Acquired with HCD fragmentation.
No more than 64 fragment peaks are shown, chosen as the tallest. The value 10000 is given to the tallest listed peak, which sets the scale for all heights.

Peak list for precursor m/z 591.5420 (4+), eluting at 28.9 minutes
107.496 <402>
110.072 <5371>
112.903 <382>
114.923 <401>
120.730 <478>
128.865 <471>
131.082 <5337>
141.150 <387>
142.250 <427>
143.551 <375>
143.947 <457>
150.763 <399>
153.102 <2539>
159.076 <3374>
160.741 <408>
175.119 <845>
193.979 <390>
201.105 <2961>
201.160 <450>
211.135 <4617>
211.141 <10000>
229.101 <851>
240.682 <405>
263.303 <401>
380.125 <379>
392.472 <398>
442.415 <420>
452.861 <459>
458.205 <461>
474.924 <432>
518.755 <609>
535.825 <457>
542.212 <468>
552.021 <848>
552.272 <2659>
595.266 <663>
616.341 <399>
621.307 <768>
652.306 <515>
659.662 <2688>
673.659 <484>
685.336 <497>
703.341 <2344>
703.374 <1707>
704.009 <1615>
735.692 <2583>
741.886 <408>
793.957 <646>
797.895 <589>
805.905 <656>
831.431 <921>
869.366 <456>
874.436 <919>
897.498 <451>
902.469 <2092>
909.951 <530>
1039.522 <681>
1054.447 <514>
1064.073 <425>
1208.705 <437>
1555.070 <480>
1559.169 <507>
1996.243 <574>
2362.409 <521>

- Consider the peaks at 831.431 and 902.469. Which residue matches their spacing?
  It works out to 71.038, which fits alanine (A) (residue mass 71.037).

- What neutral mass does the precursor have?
  By the relation M = (m/z − 1.00728) × 4, M is 2362.139 Da.

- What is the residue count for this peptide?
  Peptide length = 22 residues.

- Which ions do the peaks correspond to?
  H immonium at 110.072, a2 at 131.082, b2 at 159.076, int(PM-CO) at 201.105, y18+++ at 659.662, y20+++ at 735.692, y19+++ at 703.341, y8 at 902.469, y6 at 703.374, y7 at 831.431, y15++ at 874.436, int(PM) at 229.101, y20++++ at 552.021, y1 at 175.119, y11++ at 621.307, y9 at 1039.522, int(PMSAAH) at 595.266, y14++ at 805.905, y16++ at 909.951, y12++ at 685.336, int(PMSAA) at 458.205, y5 at 616.341

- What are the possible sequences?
  1) SAPMSAAHQLQAMHAQSAELQR (secure)